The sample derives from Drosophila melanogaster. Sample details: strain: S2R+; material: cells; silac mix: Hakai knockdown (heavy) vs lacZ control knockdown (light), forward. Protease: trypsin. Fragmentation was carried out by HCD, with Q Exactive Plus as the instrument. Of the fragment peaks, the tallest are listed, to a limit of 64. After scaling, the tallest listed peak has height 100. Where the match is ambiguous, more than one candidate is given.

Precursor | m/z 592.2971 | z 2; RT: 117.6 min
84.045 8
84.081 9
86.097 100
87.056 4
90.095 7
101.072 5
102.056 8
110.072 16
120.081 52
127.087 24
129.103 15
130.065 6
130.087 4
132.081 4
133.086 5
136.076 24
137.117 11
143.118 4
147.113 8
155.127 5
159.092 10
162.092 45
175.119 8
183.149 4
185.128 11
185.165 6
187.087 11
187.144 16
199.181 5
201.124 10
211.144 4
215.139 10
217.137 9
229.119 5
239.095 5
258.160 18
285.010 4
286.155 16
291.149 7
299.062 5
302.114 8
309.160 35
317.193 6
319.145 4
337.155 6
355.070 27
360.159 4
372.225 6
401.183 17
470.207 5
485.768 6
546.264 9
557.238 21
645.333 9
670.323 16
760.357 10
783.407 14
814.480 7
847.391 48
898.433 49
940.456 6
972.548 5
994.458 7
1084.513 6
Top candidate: VWDLISGC(nem)R(+10)
Confidence: confident
Theoretical neutral mass: 1182.5731 Da
Precursor mass error: +5.5 ppm
Bond coverage: 7 of 8
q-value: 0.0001
Explained peaks: y(1) 185.13 | y(3) 470.21 | y(4) 557.24 | y(5) 670.32 | y(6) 783.41 | y(7) 898.43 | y(8) 1084.51 | b(2) 286.16 | b(3) 401.18 | a(2) 258.16 | immonium L/I 86.10 | immonium W 159.09